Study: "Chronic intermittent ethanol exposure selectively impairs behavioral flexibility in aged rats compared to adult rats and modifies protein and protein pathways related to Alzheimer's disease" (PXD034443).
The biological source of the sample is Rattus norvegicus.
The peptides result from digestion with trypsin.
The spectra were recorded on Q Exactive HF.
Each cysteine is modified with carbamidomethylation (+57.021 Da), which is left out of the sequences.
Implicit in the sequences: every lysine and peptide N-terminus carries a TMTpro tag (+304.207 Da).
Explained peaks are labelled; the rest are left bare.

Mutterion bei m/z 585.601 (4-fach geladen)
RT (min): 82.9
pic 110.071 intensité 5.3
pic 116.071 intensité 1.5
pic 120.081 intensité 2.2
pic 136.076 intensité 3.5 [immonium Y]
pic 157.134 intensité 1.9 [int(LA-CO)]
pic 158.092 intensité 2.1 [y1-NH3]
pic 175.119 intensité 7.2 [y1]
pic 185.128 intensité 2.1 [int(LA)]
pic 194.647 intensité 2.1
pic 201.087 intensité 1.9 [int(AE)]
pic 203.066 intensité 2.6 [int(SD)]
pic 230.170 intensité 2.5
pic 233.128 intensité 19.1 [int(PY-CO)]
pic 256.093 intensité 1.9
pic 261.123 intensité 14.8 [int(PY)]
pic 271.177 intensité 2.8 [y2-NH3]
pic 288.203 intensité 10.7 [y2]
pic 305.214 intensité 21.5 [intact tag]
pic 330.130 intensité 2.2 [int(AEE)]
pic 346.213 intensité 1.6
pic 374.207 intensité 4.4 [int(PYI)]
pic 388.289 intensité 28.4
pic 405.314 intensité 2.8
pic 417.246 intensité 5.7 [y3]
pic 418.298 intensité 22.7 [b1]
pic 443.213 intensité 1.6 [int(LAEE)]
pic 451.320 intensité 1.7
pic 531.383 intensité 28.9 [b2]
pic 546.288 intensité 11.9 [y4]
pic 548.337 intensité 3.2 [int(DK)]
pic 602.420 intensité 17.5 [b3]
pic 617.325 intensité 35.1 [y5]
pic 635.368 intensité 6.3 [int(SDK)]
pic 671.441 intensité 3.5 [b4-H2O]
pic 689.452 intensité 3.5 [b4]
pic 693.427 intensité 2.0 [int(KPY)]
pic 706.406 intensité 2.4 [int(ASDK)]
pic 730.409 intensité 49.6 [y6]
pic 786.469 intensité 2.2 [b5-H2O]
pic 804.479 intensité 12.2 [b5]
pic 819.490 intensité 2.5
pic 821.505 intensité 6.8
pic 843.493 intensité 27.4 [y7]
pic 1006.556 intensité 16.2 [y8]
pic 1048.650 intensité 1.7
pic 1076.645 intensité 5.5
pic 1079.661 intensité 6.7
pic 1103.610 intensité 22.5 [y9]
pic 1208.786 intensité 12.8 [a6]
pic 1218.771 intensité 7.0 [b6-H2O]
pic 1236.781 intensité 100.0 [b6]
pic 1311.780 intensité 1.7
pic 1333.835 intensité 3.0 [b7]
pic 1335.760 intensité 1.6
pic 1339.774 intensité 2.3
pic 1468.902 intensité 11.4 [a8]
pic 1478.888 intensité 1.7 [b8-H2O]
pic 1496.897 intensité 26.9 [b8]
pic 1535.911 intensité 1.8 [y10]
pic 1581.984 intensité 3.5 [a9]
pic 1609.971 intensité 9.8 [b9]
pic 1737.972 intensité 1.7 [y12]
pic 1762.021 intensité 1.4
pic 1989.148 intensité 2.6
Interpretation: ILASDKPYILAEELR
Reliability: 99%
Competing matches: none
PTMs: only the fixed ones; Theoretical neutral mass: 2338.3757 Da; Explained intensity: 87%; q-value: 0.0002; Protein: Actinin alpha 2 (Actn2, A0A8I6ARF4); Neutral mass: 2338.375 Da; Order taken from the database: none